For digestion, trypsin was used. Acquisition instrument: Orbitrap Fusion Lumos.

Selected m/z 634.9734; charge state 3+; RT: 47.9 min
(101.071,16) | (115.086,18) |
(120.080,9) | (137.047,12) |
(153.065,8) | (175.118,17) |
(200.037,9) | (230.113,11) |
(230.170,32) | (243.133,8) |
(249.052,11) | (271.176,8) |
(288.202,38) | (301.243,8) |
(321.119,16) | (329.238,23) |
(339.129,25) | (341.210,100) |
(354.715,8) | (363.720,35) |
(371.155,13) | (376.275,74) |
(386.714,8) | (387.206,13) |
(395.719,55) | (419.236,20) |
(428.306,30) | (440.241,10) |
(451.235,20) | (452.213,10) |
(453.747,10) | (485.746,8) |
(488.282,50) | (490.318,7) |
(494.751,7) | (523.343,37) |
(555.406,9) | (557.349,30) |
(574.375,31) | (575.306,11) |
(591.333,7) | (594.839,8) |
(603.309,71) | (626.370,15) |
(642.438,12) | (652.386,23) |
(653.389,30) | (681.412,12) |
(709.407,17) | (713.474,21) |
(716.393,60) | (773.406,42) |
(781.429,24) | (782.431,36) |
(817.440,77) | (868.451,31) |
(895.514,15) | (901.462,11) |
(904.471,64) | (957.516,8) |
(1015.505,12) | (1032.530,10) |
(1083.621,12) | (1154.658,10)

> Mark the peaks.
175.118 = y1 +R | 288.202 = y2 +I | 488.282 = y4 +AE | 603.309 = y5 +D | 716.393 = y6 +L | 817.440 = y7 +T | 904.471 = y8 +S | 1032.530 = y9 +Q | 329.238 = b1 +(+229.16)-V | 428.306 = b2 +V | 557.349 = b3 +E | 271.176 = y2-NH3 | 1015.505 = y9-NH3 | 626.370 = b4-H3PO4 | 773.406 = b5-H3PO4 | 901.462 = b6-H3PO4 | 301.243 = a1 | 101.071 = imm(Q) | 230.170 = whole tag

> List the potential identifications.
(+229.16)-VVES(+79.97)M(+15.99)QSTLDAEIR
How sure: confident, 99%

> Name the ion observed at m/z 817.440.
The m/z 817.440 peak is y7, meaning the last 7 residues (TLDAEIR), charge 1+.

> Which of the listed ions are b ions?
b1, b2 and b3.

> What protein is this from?
Myosin-2 (Myh2, G3UW82), residues 1600 to 1613; number of other genes with the same peptide: 3.